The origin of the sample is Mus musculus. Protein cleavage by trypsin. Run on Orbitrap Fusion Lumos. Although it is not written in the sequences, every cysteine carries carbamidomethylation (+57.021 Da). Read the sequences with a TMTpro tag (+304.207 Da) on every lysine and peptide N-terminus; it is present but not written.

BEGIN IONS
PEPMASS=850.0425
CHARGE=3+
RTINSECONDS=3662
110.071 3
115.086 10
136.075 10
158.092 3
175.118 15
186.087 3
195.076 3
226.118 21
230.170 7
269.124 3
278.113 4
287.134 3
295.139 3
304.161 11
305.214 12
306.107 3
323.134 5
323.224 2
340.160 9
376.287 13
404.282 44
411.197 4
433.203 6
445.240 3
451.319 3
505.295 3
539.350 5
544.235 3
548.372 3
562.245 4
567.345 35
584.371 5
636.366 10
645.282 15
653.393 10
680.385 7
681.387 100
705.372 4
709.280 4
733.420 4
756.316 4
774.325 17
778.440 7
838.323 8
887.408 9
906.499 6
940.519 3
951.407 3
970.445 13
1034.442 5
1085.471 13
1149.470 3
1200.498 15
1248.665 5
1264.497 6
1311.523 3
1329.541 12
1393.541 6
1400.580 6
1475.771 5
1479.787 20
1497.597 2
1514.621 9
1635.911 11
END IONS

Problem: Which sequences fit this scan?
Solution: VYNPQNAEDDM[Oxidation]IEM[Oxidation]EEER
Confidence: almost certain

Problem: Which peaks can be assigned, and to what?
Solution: 175.118 is y1, 304.161 is y2, 433.203 is y3, 562.245 is y4, 709.280 is y5, 838.323 is y6, 951.407 is y7, 404.282 is b1, 567.345 is b2, 681.387 is b3, 778.440 is b4, 906.499 is b5, 158.092 is y1-NH3, 287.134 is y2-NH3, 544.235 is y4-H2O, 645.282 is y5-CH4SO, 774.325 is y6-CH4SO, 887.408 is y7-CH4SO, 1034.442 is y8-CH4SO, 1149.470 is y9-CH4SO, 1264.497 is y10-CH4SO, 1393.541 is y11-CH4SO, 376.287 is a1, 539.350 is a2, 653.393 is a3, 186.087 is internal-NA, 226.118 is internal-PQ, 278.113 is internal-YN, 340.160 is internal-NPQ, 411.197 is internal-PQNA, 136.075 is Y immonium, 305.214 is tag ion

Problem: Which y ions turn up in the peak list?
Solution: y1, y2, y3, y4, y5, y6 and y7.

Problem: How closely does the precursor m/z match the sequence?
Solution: theoretical_mz=850.0428; error=-0.4 ppm.

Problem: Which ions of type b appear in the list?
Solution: b1, b2, b3, b4 and b5.